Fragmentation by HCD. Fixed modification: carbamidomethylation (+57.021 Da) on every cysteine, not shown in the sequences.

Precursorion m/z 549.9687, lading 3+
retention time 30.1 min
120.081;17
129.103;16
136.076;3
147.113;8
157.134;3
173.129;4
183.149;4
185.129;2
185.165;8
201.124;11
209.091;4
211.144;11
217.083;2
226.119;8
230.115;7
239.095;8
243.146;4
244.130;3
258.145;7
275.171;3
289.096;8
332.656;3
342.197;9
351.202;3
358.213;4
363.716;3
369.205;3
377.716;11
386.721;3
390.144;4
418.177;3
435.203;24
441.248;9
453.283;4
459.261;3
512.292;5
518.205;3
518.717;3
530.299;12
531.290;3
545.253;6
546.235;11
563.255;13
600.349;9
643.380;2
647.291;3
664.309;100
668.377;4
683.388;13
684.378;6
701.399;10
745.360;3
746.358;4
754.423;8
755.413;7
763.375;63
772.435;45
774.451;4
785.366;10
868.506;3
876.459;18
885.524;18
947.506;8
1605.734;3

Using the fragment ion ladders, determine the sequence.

Since the precursor at m/z 549.9687 has charge 3+, its neutral mass is 1646.884 Da.

y series from the C-terminal end, starting value H2O + H+ (19.018):
y1 147.113: +128.095 = K
y2 275.171: +128.058 = Q
y3 435.203: +160.032 = C(+57.02)
y4 563.255: +128.052 = Q
y5 664.309: +101.054 = T
y6 763.375: +99.066 = V
y7 876.459: +113.084 = L/I
y8 947.506: +71.047 = A
Gap from the last y ion to MH+: 700.39 = residues not identified by this step

Here is the b series, read from the N-terminus and starting from a proton (1.007):
b2 243.146: +242.139 = a gap that may be E + L/I, or K + N (this step gives no order)
b4 453.283: +210.137 = a gap that may be L/I + P (this step gives no order)
b5 600.349: +147.066 = F
b6 701.399: +101.050 = T
b7 772.435: +71.036 = A
b8 885.524: +113.089 = L/I

So far the sequence reads (242.139 Da)(210.137 Da)FTALVTQCQK, with masses in place of the unread parts. L stands for leucine or isoleucine, which have the same mass.

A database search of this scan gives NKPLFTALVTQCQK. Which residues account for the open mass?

242.139 = NK (calculated 242.138)
210.137 = PL (calculated 210.137)
Its calculated mass is 1646.881 Da, and the precursor gives 1646.884.

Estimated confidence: 99%
Peak assignments:
y1 +K 147.113
y2 +Q 275.171
y3 +C 435.203
y4 +Q 563.255
y5 +T 664.309
y5++ 332.656
y6 +V 763.375
y7 +L 876.459
y8 +A 947.506
b2 +NK 243.146
b4 +PL 453.283
b5 +F 600.349
b6 +T 701.399
b6++ 351.202
b7 +A 772.435
b7++ 386.721
b8 +L 885.524
y1-H2O 129.103
y2-NH3 258.145
y3-NH3 418.177
y4-H2O 545.253
y4-NH3 546.235
y5-NH3 647.291
y6-H2O 745.360
y6-NH3 746.358
b2-NH3 226.119
b6-H2O 683.388
b6-NH3 684.378
b6-H2O++ 342.197
b7-H2O 754.423
b7-NH3 755.413
b7-H2O++ 377.716
b8-NH3 868.506
int. AL-CO 157.134
int. VT-CO 173.129
int. PL-CO 183.149
int. AL 185.129
int. VT 201.124
int. PL 211.144
int. TQ 230.115
int. QC 289.096
int. PLF 358.213
int. TQC 390.144
int. PLFT 459.261
int. TQCQ 518.205
int. PLFTA 530.299
int. PLFTAL 643.380
immonium F 120.081